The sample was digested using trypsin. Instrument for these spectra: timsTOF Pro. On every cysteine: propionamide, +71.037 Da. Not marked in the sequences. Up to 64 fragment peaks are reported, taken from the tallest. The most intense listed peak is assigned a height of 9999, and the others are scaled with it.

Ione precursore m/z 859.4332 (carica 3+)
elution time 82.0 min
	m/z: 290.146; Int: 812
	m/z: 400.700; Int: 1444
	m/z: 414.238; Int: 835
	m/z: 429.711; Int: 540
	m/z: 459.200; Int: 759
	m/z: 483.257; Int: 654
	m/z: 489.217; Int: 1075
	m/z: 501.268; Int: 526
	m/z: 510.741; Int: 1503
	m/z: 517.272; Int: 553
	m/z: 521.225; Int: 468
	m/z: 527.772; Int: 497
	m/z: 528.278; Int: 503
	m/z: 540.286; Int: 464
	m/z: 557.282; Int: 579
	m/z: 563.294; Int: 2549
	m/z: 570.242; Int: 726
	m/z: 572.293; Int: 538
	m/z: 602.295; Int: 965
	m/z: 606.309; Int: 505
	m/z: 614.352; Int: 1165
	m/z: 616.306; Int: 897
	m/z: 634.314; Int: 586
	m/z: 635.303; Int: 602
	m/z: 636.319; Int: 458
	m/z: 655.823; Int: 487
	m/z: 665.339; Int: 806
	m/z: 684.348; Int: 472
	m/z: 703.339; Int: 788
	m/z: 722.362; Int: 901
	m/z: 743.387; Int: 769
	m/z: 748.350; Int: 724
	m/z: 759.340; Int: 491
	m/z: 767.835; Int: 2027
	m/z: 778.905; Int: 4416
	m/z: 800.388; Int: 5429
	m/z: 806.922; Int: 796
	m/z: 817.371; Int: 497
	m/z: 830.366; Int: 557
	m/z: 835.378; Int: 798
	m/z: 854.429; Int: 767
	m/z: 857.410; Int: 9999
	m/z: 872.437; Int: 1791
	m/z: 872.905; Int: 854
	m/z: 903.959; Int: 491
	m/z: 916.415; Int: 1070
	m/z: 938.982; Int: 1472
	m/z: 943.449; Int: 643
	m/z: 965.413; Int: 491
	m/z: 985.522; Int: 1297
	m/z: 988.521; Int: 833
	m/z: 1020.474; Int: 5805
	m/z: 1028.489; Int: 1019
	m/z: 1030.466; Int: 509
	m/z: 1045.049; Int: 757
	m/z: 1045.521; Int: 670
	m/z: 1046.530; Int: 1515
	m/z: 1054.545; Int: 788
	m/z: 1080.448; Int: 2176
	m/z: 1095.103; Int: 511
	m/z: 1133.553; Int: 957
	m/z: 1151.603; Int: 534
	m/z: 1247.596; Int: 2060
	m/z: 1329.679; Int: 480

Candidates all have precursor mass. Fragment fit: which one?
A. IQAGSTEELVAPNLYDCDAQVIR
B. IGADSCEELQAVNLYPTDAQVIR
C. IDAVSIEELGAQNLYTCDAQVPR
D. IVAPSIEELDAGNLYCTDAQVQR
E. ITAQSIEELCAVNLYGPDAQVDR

E: ITAQSIEELCAVNLYGPDAQVDR. The b and y ions that match come to 0 for A, 0 for B, 1 for C, 1 for D and 17 for E.

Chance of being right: 99%
Annotation:
ion	m/z
y2	290.146
y4	517.272
y6	703.339
y7	800.388
y7++	400.700
y8	857.410
y9	1020.474
y9++	510.741
y10	1133.553
y11	1247.596
b4	414.238
b5	501.268
b6	614.352
b7	743.387
b8	872.437
b9	985.522
b12	1329.679
b5-H2O	483.257
b8-H2O	854.429
CAVN internal	459.200